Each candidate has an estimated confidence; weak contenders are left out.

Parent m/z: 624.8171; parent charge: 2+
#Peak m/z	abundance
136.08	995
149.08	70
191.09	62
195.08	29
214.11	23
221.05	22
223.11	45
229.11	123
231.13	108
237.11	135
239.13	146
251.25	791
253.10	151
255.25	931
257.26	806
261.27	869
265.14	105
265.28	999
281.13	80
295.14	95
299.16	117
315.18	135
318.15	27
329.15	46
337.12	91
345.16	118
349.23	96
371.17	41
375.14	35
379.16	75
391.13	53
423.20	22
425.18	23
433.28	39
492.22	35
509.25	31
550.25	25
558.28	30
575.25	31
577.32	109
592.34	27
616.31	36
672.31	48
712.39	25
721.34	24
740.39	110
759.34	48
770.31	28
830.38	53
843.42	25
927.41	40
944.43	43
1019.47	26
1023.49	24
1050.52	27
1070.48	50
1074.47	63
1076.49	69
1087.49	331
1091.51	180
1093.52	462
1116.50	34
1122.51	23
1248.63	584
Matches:
1. (tmtpro)-NASYYGNR [98%]
Modified residues: a TMTpro tag on the N-terminus
Elemental formula: C48[13C]7H82N14[15N]2O17
Error: -1.8 ppm
Bonds covered: 4 of 7
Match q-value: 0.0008
Precursor neutral mass: 1247.620 Da
Stretches of unproven order: Y5-R8
Fragment assignments:
136.08	imm. Y
1248.63	precursor
740.39	b4
577.32	b3
830.38	y7
672.31	y5
759.34	y6
371.17	y6-H2O++
616.31	precursor-NH3++
492.22	y4-NH3
509.25	y4

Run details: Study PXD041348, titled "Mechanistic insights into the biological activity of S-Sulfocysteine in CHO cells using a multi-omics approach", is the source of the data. Sample origin: Cricetulus griseus. Recorded for this sample: run type: fraction series; strain: CHO-K1 GS; material: cells; extract: tryptic peptides, high pH reversed-phase fraction; fraction: fraction 2. Digest: trypsin. Instrument of acquisition: timsTOF Pro.